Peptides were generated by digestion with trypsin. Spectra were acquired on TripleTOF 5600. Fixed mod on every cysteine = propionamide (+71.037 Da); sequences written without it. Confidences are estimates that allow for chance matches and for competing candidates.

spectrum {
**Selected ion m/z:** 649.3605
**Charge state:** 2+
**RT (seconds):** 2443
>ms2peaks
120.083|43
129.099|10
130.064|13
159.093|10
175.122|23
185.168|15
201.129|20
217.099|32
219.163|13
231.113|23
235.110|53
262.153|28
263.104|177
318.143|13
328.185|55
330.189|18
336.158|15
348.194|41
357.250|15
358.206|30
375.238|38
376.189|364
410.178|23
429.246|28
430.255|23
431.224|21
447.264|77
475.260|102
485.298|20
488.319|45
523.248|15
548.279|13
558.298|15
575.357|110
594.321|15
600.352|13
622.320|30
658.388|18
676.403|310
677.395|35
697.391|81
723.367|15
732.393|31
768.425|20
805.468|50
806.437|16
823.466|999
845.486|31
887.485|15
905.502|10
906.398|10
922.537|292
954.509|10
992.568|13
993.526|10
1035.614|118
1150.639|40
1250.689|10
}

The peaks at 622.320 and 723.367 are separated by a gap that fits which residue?
The gap equals 101.047 and corresponds to threonine (T), which has a residue mass of 101.048.

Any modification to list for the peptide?
No modifications to list.

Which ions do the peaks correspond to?
| m/z | ion |
|---|---|
| 823.466 | y7 |
| 376.189 | b3 |
| 676.403 | y6 |
| 922.537 | y8 |
| 263.104 | b2 |
| 1035.614 | y9 |
| 575.357 | y5 |
| 475.260 | b4 |
| 447.264 | a4 |
| 235.110 | a2 |
| 805.468 | y7-18 |
| 488.319 | y4 |
| 120.083 | imm(F) |
| 348.194 | a3 |
| 1150.639 | y10 |
| 375.238 | y3 |
| 622.320 | b5 |
| 358.206 | y3-17 |
| 262.153 | y2 |
| 175.122 | y1 |
| 330.189 | y6-17^2+ |
| 658.388 | y6-18 |
| 806.437 | y7-17 |
| 336.158 | internal FTS |
| 723.367 | b6 |
| 905.502 | y8-17 |

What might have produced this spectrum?
FDLVFTSILSR, secure, 99%

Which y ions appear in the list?
y1, y2, y3, y4, y5, y6, y7, y8, y9 and y10.

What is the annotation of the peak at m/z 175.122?
The ion at m/z 175.122 is y1, corresponding to the last residue (R), charge 1+.

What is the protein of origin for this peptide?
Phosphoglycerate mutase (bpgm, A0A8C4IKB8), residues 52 to 62.

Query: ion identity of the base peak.
m/z 823.466 is assigned as y7, that is, the last 7 residues (FTSILSR), charge 1+.